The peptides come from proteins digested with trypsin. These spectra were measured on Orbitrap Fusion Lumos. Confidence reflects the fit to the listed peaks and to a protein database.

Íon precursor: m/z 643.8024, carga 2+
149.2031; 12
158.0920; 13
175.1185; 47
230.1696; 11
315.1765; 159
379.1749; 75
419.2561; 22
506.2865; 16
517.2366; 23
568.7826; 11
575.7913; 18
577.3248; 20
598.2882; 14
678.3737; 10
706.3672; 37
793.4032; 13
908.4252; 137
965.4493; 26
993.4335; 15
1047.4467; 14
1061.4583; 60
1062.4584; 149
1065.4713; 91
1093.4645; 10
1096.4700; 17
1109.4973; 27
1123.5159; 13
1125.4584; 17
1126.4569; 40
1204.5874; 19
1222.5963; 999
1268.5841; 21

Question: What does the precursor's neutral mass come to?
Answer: Computed: 1285.590 Da. Method: (m/z − 1.00728) × 2.

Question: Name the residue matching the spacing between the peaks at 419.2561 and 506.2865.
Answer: The match is serine (S): gap 87.0304, residue mass 87.0320.

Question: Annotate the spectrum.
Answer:
ion	m/z
y1-NH3	158.0920
y1	175.1185
y3-CH4SO	315.1765
y3	379.1749
b1	419.2561
b2	506.2865
y5-CH4SO	517.2366
b3	577.3248
a4	678.3737
b4	706.3672
b5	793.4032
b6	908.4252
b7	965.4493

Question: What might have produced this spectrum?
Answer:
  [TMTpro]-NSAESDGM[Oxidation]R, very high, 99%